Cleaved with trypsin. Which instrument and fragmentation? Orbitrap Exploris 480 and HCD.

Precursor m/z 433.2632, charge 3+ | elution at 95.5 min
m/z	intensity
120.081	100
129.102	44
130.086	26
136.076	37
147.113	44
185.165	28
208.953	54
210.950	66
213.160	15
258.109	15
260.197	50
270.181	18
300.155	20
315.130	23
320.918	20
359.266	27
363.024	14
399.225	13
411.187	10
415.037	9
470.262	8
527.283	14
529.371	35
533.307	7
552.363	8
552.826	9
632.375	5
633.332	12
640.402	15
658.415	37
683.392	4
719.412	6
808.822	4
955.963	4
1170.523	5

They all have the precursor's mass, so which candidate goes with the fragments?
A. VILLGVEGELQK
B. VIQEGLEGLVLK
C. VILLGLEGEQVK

The answer is B. Matched ions (b and y): 2 for A, 8 for B and 2 for C.

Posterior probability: 99%
Labelled peaks:
m/z 260.197: y2
m/z 147.113: y1
m/z 129.102: y1-H2O
m/z 658.415: y6
m/z 529.371: y5
m/z 185.165: a2
m/z 359.266: y3
m/z 130.086: y1-NH3
m/z 315.130: internal-QEG
m/z 300.155: internal-EGL
m/z 270.181: internal-GLV
m/z 213.160: b2
m/z 640.402: y6-H2O
m/z 527.283: b5
m/z 399.225: internal-EGLV
m/z 470.262: b4